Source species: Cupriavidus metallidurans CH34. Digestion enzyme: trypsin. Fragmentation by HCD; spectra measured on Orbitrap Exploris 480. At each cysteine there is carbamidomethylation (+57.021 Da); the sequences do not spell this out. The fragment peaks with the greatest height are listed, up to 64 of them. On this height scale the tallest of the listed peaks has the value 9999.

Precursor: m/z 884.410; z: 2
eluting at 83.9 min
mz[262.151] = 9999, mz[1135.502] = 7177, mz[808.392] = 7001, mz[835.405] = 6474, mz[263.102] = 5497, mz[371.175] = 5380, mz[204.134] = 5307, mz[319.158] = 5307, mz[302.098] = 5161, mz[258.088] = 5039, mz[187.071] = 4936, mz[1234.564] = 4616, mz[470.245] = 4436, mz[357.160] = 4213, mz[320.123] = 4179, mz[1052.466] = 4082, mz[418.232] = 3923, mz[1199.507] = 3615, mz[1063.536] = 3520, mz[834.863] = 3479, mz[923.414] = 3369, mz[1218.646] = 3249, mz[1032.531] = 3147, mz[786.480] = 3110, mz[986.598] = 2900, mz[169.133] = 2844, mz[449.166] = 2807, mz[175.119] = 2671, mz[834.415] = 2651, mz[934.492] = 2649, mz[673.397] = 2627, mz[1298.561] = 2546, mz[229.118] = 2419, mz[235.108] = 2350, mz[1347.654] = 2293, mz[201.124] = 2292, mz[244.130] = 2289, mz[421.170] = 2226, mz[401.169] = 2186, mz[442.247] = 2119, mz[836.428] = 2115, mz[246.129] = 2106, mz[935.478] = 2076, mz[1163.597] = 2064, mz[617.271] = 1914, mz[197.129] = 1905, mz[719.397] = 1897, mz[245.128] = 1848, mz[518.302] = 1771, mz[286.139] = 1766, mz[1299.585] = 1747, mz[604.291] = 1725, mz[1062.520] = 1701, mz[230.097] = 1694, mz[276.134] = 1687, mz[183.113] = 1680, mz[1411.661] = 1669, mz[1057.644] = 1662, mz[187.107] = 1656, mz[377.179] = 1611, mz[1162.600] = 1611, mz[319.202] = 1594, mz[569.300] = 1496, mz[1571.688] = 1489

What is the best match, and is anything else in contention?
VPCLVM[+15.9949]EDGGAVFDSR
Conf.: 0.99

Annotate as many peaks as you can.
  262.151 y2
  1135.502 y11-CH4SO
  808.392 y8
  371.175 int PCL
  302.098 int EDG
  1234.564 y12-CH4SO
  470.245 b4
  357.160 b3
  1052.466 y10
  1199.507 y11
  834.863 y15++
  923.414 y9
  169.133 a2
  175.119 y1
  1298.561 y12
  1347.654 y13-CH4SO
  442.247 a4
  197.129 b2
  245.128 y2-NH3
  1411.661 y13
  377.179 y3
  1571.688 y14

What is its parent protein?
Glutathione S-transferase (gst-1, Q1LJ46), residues 49 to 64.

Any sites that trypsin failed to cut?
Missed cleavages: none.

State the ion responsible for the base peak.
m/z 262.151 is assigned as y2, that is, the last 2 residues (SR), charge 1+.

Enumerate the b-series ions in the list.
b2, b3 and b4.